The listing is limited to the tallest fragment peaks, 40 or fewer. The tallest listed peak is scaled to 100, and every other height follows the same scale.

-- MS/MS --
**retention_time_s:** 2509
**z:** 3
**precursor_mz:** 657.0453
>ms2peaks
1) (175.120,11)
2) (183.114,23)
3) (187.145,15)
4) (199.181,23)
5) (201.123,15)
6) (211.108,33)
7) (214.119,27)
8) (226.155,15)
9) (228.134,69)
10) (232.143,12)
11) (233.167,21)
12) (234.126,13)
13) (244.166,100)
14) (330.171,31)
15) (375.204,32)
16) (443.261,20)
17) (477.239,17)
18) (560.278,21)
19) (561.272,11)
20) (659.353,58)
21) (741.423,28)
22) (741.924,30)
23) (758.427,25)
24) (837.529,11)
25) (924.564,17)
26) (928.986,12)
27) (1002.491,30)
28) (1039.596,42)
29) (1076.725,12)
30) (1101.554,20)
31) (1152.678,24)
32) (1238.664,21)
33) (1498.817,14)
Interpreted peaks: b2-17 = 211.108, y2-18 = 226.155, b2 = 228.134, y2 = 244.166, b3 = 375.204, int FLTD = 477.239, y13(2+) = 741.423, y13(2+) isotope = 741.924, y7 = 837.529, y8 = 924.564, y9 = 1039.596, y10 = 1152.678
Top candidate: INFLTDILN(deam)SNRPLIPK [99%]
Modifications: deamidation on N9
Elemental formula: C90H149N23O26
Mass error: +4.9 ppm
Bond coverage: 8 of 16
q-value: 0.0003
Observed mass: 1968.114 Da

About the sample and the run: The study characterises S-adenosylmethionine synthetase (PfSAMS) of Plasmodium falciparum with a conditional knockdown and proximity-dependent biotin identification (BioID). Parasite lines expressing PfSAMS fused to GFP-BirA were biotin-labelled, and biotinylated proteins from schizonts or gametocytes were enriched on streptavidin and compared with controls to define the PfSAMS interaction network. Conditions of this sample: organism: Plasmodium falciparum; strain: NF54; extract: streptavidin pull-down of biotinylated proteins; method: nanoLC-MS/MS Orbitrap Exploris 480 DDA positive mode. The sample was digested using trypsin. The method of fragmentation was HCD.